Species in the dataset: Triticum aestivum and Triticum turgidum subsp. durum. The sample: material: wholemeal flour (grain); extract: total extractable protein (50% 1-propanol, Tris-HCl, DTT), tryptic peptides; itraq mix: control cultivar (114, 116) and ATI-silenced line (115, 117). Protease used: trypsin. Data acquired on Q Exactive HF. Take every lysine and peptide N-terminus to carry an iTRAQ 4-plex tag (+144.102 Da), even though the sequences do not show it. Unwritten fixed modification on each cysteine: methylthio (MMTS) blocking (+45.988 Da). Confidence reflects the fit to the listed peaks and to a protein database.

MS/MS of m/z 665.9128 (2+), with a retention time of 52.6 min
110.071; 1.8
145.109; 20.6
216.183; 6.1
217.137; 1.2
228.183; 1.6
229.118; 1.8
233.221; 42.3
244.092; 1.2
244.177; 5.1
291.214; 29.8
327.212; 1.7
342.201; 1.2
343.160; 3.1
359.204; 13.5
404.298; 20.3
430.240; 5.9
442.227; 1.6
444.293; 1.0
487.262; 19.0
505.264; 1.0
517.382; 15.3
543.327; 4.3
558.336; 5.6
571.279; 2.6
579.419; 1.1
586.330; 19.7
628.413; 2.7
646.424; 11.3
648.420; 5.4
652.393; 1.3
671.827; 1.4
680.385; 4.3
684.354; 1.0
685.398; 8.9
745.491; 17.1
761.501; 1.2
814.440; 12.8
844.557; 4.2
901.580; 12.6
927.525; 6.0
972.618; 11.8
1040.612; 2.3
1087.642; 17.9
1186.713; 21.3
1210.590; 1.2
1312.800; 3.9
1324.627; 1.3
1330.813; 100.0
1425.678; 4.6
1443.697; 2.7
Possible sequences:
1) VDAGVVELLK (confidence 99%)
Mods: only the fixed ones | Elemental formula: C55[13C]6H107N13[15N]2O17 | Share of listed intensity explained: 77% | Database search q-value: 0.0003 | Residues whose order the peaks leave open: none
Interpreted peaks:
- y1, 291.214
- y2, 404.298
- y3, 517.382
- y4, 646.424
- y5, 745.491
- y6, 844.557
- y7, 901.580
- y8, 972.618
- y9, 1087.642
- b1, 244.177
- b2, 359.204
- b3, 430.240
- b4, 487.262
- b5, 586.330
- b6, 685.398
- b7, 814.440
- b8, 927.525
- b9, 1040.612
- y4-H2O, 628.413
- a1, 216.183
- a5, 558.336
- prec, 1330.813
- VE internal, 229.118
- DAG internal, 244.092
- VEL internal, 342.201
- DAGV internal, 343.160
- tag ion, 145.109